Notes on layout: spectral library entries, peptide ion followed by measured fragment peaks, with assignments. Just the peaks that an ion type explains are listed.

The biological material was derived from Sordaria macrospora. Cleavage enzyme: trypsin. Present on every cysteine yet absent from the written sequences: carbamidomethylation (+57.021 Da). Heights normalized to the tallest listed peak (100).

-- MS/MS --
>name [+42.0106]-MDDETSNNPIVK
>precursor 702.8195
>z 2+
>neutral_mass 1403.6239
#ProductMz	Relative	label
872.482	100	y8
174.058	89	b1
771.432	75	y7
456.317	70	y4
147.112	62	y1
146.063	59	a1
231.061	39	internal DD
246.180	35	y2
360.103	32	internal DDE
130.086	30	y1-NH3
684.403	28	y6
404.110	28	b3
1001.523	27	y9
203.066	23	internal DD-CO
104.053	22	imm M
245.076	21	internal DE
129.102	18	y1-H2O
570.359	18	y5
289.084	16	b2
983.507	14	y9-H2O
634.200	12	b5
342.094	11	internal DDE-H2O
616.189	11	b5-H2O
533.151	9	b4
211.144	9	internal PI
183.149	7	internal PI-CO
310.212	7	internal PIV
325.186	7	internal NPI
102.055	7	imm E
461.149	6	internal DDET
932.293	5	b8-NH3
359.263	4	y3
346.125	4	internal DET
217.081	4	internal DE-CO
949.325	4	b8
376.116	4	a3
328.113	3	internal DET-H2O
228.170	3	y2-H2O
Estimated confidence: 0.99